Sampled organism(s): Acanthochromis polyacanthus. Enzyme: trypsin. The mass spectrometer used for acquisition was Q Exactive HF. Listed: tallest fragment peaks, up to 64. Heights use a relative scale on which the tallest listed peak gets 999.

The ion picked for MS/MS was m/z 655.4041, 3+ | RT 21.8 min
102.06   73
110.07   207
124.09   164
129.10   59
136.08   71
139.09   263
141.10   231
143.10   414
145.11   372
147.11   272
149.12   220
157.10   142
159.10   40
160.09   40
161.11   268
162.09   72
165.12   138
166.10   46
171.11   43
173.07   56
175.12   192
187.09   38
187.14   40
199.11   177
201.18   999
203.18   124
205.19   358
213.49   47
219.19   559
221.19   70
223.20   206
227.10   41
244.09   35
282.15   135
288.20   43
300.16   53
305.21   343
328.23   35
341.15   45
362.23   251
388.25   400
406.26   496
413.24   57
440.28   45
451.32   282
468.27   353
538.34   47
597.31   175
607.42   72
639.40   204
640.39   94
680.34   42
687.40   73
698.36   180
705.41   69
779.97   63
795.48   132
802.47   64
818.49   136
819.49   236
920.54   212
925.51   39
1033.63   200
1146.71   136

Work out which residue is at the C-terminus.
K, lysine.

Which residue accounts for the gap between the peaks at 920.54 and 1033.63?
The gap is 113.09, which matches leucine or isoleucine (L/I), residue mass 113.08.

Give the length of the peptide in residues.
Residues: 12.

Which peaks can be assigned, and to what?
  305.21 cleaved tag
  406.26 b1
  451.32 y1
  607.42 y2
  687.40 b4-H2O
  705.41 b4
  779.97 y11++
  802.47 y4-NH3
  818.49 b5
  819.49 y4
  920.54 y5
  1033.63 y6
  1146.71 y7

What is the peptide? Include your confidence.
1. [+304.2054]-TPTTILLTPDRK[+304.2054], probability 0.99